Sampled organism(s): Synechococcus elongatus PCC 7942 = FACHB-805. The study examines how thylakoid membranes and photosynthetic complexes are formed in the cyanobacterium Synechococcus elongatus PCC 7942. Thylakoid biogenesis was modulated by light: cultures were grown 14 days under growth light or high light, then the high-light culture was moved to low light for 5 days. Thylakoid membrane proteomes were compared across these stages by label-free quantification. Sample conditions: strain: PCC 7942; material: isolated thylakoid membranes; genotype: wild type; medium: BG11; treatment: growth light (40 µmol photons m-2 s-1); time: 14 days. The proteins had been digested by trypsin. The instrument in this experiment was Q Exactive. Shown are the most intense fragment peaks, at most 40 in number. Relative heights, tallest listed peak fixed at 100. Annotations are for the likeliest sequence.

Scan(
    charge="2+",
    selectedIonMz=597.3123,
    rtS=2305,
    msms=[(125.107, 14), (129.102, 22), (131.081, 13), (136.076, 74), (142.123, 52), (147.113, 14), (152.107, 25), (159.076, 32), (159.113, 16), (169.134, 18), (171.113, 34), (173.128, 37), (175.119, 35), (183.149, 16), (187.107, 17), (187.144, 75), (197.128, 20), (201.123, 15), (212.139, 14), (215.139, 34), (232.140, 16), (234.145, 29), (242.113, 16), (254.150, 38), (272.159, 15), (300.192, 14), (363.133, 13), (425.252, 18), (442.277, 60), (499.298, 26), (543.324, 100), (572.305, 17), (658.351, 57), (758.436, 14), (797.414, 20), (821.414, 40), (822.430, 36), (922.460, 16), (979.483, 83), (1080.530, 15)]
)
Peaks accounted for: 175.119 is y1 | 232.140 is y2 | 442.277 is y4 | 543.324 is y5 | 658.351 is y6 | 821.414 is y7 | 922.460 is y8 | 979.483 is y9 | 1080.530 is y10 | 215.139 is b2 | 272.159 is b3 | 425.252 is y4-17 | 197.128 is b2-18 | 254.150 is b3-18 | 187.144 is a2 | 131.081 is internal-TG-28 | 159.076 is internal-TG | 171.113 is internal-LG | 136.076 is imm Y
Peptide candidates:
  LTGTYDTPLGR (confident)
Molecular formula: C52H84N14O18
Theoretical neutral mass: 1192.6088 Da
Precursor error: +1.0 ppm
Intensity explained: 63%
Cleavages seen: 9 of 10
Order not fixed by the main ion series: P8-L9